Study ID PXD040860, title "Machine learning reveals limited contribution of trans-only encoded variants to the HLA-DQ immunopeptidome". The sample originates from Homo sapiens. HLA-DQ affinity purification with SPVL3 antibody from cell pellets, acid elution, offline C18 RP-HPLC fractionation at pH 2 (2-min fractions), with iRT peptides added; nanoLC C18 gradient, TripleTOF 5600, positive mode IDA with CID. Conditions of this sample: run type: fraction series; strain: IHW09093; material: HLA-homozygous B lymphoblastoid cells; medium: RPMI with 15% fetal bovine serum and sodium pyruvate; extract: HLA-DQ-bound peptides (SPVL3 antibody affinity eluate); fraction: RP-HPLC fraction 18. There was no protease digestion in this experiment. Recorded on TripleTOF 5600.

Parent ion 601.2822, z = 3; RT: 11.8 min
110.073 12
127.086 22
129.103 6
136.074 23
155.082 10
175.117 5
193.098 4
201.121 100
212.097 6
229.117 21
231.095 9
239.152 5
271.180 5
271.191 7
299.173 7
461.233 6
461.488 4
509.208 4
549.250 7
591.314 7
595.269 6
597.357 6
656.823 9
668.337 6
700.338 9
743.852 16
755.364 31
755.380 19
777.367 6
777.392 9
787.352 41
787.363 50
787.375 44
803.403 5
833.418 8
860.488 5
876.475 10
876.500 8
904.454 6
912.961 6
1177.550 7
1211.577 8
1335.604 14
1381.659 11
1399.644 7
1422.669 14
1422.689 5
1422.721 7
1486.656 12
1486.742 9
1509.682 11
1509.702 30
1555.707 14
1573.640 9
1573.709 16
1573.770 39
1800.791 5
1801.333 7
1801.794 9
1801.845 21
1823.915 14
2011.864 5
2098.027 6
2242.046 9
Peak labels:
175.117,y1
201.121,a2
229.117,b2
271.180,y2-NH3
591.314,y5
595.269,precursor-H2O³⁺
656.823,y11²⁺
668.337,y12-CH4SO²⁺
700.338,y12²⁺
743.852,y13²⁺
755.364,y14-CH4SO²⁺
787.363,y14²⁺
803.403,y7-CH4SO
1211.577,y10
1381.659,y12-H2O
1399.644,y12
1422.689,y13-CH4SO
1486.656,y13
1509.702,y14-CH4SO
1555.707,y14-H2O
1573.709,y14
1801.845,precursor
Matches: {"DISSSTSRTM(ox)ESESLR": 0.90}
PTMs: oxidation on M10
Monoisotopic mass: 1800.8160 Da
Bond coverage: 7 of 15
From protein: Toll-like receptor 7 (TLR7, Q9NYK1)
Residues: 607-622
Protein's organism: Homo sapiens
Neutral mass: 1800.825 Da